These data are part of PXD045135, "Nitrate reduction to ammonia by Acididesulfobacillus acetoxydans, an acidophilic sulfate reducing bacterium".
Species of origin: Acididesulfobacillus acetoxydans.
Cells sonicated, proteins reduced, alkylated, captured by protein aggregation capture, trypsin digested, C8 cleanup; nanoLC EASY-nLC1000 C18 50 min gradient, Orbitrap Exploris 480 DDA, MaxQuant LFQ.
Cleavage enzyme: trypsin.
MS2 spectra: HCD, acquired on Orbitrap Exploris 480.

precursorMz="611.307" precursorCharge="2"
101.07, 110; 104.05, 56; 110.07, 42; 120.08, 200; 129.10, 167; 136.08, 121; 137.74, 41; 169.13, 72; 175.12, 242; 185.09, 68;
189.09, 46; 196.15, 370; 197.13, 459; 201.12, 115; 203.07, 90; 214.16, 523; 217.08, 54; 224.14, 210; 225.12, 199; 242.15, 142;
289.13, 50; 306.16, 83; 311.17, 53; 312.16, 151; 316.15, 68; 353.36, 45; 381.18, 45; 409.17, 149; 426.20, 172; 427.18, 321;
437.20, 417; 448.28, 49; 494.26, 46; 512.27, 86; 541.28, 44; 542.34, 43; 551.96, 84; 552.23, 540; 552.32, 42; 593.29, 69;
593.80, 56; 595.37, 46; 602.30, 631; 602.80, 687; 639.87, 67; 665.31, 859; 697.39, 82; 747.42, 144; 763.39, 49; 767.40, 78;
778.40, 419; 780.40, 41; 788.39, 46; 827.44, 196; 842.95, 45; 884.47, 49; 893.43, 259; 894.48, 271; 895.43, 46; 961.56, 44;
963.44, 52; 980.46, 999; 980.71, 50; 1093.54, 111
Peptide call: QLSDILDMMR, 0.99
Calculated monoisotopic mass: 1220.5893 Da; Share of listed intensity explained: 68%; Backbone bonds with an ion: 9 of 9; Organism: Acididesulfobacillus acetoxydans; Observed mass: 1220.599 Da; Residues the ladder does not order: none
Matched peaks:
* 101.07 = a1
* 104.05 = M immonium
* 175.12 = y1
* 201.12 = internal-LS
* 203.07 = internal-SD
* 214.16 = a2
* 224.14 = b2-18
* 225.12 = b2-17
* 242.15 = b2
* 289.13 = y2-17
* 306.16 = y2
* 311.17 = b3-18
* 312.16 = b3-17
* 316.15 = internal-LSD
* 426.20 = b4-18
* 427.18 = b4-17
* 437.20 = y3
* 552.23 = y4
* 602.30 = precursor-18^2
* 602.80 = precursor-18^2+i
* 665.31 = y5
* 767.40 = b7-18
* 778.40 = y6
* 893.43 = y7
* 963.44 = y8-17
* 980.46 = y8
* 1093.54 = y9